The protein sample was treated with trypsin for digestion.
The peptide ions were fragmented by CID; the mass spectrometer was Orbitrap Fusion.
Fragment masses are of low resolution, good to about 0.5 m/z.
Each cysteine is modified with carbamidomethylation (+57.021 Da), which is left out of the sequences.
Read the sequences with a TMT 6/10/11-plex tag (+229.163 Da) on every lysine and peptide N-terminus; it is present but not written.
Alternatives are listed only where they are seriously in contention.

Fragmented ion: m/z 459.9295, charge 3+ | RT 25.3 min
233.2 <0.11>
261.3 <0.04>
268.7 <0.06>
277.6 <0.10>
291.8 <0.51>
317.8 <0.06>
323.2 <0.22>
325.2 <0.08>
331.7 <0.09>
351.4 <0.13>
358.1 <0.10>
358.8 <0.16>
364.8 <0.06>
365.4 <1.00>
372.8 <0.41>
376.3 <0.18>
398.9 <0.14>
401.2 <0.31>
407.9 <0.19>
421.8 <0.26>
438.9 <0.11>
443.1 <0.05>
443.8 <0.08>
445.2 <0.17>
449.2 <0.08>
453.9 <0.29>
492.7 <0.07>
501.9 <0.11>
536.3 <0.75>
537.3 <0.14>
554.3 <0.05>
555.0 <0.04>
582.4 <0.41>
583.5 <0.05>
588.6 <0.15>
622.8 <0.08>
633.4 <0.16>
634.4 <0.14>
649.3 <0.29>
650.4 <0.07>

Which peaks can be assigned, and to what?
- y1, 376.3
- y2, 536.3
- y2^2, 268.7
- y3, 649.3
- y4^2, 398.9
- b3, 445.2
- b4, 582.4
- b4^2, 291.8
- b5^2, 365.4
- b6^2, 421.8
- b7^2, 501.9
- y2 13C, 537.3
- b4 13C, 583.5
- y3 13C, 650.4

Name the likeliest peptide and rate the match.
1) TGGHFICK (99%)

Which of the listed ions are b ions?
b3, b4, b5, b6 and b7.

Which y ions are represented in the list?
y1, y2, y3 and y4.

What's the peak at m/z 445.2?
Assignment for m/z 445.2: b3, i.e. the first 3 residues (TGG), charge 1+.

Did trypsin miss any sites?
No missed cleavages.